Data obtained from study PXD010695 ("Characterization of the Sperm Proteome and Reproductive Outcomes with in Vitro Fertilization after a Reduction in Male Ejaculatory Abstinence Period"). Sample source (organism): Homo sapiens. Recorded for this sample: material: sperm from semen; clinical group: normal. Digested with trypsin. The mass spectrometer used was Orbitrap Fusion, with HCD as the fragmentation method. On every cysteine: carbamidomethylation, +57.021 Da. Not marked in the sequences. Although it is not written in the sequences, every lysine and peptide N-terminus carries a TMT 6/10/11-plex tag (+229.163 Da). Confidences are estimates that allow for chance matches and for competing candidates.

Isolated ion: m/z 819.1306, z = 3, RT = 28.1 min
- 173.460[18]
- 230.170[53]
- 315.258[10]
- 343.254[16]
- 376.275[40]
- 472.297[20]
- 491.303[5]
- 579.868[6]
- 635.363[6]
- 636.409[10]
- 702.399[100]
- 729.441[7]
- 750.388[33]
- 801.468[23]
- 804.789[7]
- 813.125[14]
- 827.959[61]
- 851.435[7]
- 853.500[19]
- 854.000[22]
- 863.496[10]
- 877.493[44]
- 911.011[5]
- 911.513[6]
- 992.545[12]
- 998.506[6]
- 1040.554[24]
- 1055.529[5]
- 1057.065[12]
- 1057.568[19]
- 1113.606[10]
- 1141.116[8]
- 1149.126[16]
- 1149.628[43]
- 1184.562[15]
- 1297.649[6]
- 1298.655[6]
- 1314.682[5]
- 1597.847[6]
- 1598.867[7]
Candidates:
* IEYDTFGELKVPNDK (high)
Elemental formula: C104[13C]12H182N21[15N]3O33
Monoisotopic mass: 2454.3615 Da
Precursor error: +3.5 ppm
Intensity explained: 82%
Backbone bonds with an ion: 13 of 14
Source protein: Fumarate hydratase, mitochondrial (FH, P07954)
Taxon: Homo sapiens
Observed mass: 2454.370 Da
Stretches of unproven order: P12-N13
Fragment assignments:
230.170	intact tag
315.258	a(1)
343.254	b(1)
376.275	y(1)
472.297	b(2)
491.303	y(2)
579.868	y(6)++
635.363	b(3)
636.409	y(7)++
702.399	y(4)
729.441	y(9)++
750.388	b(4)
801.468	y(5)
813.125	p-H2O+++
827.959	b(10)++
851.435	b(5)
853.500	y(11)++
854.000	y(11)++ M+1
877.493	b(11)++
911.011	y(12)++
911.513	y(12)++ M+1
992.545	y(13)++
998.506	b(6)
1040.554	b(14)++
1055.529	b(7)
1057.065	y(14)++
1057.568	y(14)++ M+1
1184.562	b(8)
1297.649	b(9)
1298.655	b(9) M+1